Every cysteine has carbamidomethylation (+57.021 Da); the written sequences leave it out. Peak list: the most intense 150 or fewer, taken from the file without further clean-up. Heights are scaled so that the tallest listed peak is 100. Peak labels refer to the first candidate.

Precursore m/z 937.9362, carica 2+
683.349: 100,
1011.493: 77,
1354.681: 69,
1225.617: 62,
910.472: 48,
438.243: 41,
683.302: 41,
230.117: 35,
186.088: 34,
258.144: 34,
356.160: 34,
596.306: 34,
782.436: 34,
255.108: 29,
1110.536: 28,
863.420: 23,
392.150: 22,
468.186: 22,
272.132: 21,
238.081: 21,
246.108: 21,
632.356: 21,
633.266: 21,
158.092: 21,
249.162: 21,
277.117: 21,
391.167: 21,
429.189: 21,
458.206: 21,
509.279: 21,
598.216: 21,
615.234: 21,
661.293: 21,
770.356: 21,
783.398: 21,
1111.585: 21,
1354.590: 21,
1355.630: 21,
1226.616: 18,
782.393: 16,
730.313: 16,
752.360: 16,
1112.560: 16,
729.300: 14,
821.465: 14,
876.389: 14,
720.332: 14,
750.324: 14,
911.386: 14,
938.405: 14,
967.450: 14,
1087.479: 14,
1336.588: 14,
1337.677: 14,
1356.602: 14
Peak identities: 438.243: y3 +YQK; 509.279: y4 +A; 596.306: y5 +S; 683.349: y6 +S; 782.393: y7 +V; 910.472: y8 +Q; 1011.493: y9 +T; 1225.617: y11 +DV; 1354.681: y12 +E; 186.088: b2 +NA; 258.144: y2-NH3; 255.108: b3-H2O; 356.160: b4-H2O; 633.266: b6-NH3; 158.092: a2; 246.108: internal SSA; 392.150: internal FED; 1226.616: y11 M+1
Match: NASTFEDVTQVSSAYQK - 0.99
Error: -6.2 ppm
Matched intensity: 49%
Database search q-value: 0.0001
Source protein: Src substrate cortactin (CTTN, Q14247)
Residues: 320-336
Taxon: Homo sapiens
Observed mass: 1873.858 Da
Order not shown by the fragments: N1-A2, S3-F5, D7-V8, Y15-K17

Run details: Sample from Homo sapiens. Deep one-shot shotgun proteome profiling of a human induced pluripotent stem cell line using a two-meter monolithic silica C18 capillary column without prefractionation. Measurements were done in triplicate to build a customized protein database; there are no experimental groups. Sample details: strain: induced pluripotent stem cell line 606A1, passage 46; material: cell lysate. Proteins were subjected to digestion with trypsin. Data were collected on TripleTOF 5600.